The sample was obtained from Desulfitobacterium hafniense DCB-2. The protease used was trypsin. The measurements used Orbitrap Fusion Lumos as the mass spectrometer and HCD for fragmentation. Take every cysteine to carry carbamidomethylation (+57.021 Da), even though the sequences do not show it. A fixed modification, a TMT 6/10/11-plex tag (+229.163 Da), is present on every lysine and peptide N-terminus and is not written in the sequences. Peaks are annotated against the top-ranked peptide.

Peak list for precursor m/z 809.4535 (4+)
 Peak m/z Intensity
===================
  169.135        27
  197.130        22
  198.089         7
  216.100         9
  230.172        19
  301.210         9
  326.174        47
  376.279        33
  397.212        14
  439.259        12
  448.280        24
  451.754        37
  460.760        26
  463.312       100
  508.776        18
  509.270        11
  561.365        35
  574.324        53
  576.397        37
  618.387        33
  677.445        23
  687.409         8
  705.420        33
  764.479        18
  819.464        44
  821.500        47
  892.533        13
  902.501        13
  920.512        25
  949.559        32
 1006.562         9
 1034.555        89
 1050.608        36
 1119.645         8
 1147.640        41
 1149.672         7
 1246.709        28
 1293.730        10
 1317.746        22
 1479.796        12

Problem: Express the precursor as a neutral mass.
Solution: 3233.785 Da, calculated as (m/z − 1.00728) × 4.

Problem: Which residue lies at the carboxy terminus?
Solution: Lysine [K].

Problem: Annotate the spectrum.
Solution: 376.279: y1 +K | 463.312: y2 +S | 576.397: y3 +I | 677.445: y4 +T | 764.479: y5 +S | 821.500: y6 +G | 892.533: y7 +A | 949.559: y8 +G | 1050.608: y9 +T | 1149.672: y10 +V | 1293.730: y12 +GS | 1479.796: y14 +GE | 301.210: b1 +A | 448.280: b2 +F | 561.365: b3 +L | 618.387: b4 +G | 705.420: b5 +S | 819.464: b6 +N | 920.512: b7 +T | 1034.555: b8 +N | 1147.640: b9 +L | 1246.709: b10 +V | 1317.746: b11 +A | 687.409: b5-H2O | 902.501: b7-H2O | 1006.562: a8 | 1119.645: a9 | 169.135: internal PV-CO | 197.130: internal PV | 198.089: internal NT-H2O | 216.100: internal NT | 326.174: internal PVE | 397.212: internal APVE | 439.259: internal PVEI | 230.172: whole tag

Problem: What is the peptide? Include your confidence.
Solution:
* AFLGSNTNLVAPVEIGEGSVTGAGSTISK (0.99)

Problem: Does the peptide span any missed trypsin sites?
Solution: No, none.

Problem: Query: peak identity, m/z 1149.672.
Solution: That peak, m/z 1149.672, is y10: the last 10 residues (VTGAGSTISK), charge 1+.

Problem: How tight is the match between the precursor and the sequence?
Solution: The m/z calculates to 809.4460, so the error is +9.3 ppm.

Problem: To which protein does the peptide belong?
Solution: Bifunctional protein GlmU (glmU, B8FY55), residues 399 to 427.